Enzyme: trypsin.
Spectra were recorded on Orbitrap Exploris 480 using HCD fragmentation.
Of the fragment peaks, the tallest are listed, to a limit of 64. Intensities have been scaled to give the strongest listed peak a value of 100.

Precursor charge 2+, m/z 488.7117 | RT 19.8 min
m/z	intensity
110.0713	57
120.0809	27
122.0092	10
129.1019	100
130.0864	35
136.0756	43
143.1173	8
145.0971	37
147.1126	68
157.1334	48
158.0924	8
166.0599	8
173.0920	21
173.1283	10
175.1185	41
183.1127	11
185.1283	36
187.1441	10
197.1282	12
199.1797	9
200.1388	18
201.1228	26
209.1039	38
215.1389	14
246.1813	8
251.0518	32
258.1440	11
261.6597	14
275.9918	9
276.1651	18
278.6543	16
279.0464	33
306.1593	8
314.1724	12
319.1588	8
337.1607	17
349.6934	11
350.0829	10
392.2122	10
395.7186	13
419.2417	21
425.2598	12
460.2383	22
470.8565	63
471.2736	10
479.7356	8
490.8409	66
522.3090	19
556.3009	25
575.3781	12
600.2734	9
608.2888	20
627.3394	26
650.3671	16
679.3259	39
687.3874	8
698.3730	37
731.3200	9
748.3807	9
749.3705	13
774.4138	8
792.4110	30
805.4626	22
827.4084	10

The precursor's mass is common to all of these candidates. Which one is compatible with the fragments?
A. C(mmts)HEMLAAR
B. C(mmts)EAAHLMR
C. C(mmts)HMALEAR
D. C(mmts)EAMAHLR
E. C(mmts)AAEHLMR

Choice B, C(mmts)EAAHLMR.

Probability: 99%
Interpreted peaks: imm. H (110.0713), a1 (122.0092), y1-NH3 (158.0924), y1 (175.1185), a2 (251.0518), y4++ (278.6543), b2 (279.0464), y2 (306.1593), y5++ (314.1724), y6++ (349.6934), b3 (350.0829), y3 (419.2417), y4 (556.3009), y5 (627.3394), y6 (698.3730), y7 (827.4084)